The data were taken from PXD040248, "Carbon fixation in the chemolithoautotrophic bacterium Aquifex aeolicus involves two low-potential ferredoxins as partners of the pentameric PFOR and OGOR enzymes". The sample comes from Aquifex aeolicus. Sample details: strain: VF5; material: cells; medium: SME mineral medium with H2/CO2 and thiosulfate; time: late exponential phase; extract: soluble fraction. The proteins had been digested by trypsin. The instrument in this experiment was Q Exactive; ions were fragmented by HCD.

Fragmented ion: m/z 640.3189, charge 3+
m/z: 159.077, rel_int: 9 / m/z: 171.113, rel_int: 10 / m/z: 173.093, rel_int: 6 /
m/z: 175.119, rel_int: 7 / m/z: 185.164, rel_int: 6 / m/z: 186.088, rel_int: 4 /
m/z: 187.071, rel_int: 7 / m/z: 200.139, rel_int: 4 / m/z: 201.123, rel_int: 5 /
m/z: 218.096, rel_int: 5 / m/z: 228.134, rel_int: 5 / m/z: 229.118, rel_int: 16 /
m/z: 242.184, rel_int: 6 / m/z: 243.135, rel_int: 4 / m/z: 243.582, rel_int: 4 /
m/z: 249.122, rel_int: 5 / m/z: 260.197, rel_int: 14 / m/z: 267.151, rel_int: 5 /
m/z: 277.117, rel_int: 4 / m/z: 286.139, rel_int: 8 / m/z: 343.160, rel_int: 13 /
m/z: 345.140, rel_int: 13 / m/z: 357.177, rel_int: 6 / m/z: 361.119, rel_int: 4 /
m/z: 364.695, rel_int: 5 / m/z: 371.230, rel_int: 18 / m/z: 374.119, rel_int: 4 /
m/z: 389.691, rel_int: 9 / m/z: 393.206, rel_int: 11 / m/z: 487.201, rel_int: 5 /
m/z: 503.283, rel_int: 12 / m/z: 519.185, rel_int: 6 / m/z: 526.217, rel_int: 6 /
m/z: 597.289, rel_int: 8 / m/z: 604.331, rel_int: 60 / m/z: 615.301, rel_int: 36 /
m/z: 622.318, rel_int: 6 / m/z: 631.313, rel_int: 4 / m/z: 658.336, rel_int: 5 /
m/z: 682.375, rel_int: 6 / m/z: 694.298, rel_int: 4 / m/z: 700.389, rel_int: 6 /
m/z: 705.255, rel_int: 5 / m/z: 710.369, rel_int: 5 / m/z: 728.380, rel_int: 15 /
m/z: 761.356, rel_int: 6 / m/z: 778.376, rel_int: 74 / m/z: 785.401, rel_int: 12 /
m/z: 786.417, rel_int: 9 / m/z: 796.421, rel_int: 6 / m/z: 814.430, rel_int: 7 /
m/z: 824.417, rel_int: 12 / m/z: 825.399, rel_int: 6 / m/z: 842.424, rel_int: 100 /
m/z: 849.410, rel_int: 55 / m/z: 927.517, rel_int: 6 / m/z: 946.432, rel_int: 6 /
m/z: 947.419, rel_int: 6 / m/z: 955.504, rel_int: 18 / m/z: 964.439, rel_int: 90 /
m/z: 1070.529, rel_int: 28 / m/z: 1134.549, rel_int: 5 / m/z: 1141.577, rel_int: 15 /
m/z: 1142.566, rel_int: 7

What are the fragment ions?
260.197 y2 +LK | 503.283 y4 +NE | 604.331 y5 +T | 778.376 y6 +C(+71.04) | 389.691 y6++ | 849.410 y7 +A | 964.439 y8 +D | 1134.549 y10 +GL | 242.184 b2 +KI | 371.230 b3 +E | 615.301 b5 +ED | 728.380 b6 +L | 364.695 b6++ | 785.401 b7 +G | 393.206 b7++ | 842.424 b8 +G | 955.504 b9 +L | 1070.529 b10 +D | 1141.577 b11 +A | 243.135 y4-H2O++ | 761.356 y6-NH3 | 946.432 y8-H2O | 947.419 y8-NH3 | 597.289 b5-H2O | 710.369 b6-H2O | 824.417 b8-H2O | 825.399 b8-NH3 | 700.389 a6 | 814.430 a8 | 927.517 a9 | 159.077 internal-DA-CO | 171.113 internal-LG | 187.071 internal-DA | 201.123 internal-DL-CO | 228.134 internal-LGG | 229.118 internal-DL | 286.139 internal-DLG | 343.160 internal-DLGG | 345.140 internal-TNE | 357.177 internal-NEL | 361.119 internal-DAC(+71.04) | 374.119 internal-EED | 487.201 internal-IEED | 519.185 internal-C(+71.04)TNE

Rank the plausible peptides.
{"KIEEDLGGLDAC(+71.04)TNELK": "fairly high, 90%"}

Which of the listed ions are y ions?
y2, y4, y5, y6, y7, y8 and y10.

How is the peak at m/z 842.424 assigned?
Peak at m/z 842.424, assigned b8: the first 8 residues (KIEEDLGG), charge 1+.

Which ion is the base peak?
m/z 842.424 = b8; the first 8 residues (KIEEDLGG), charge 1+.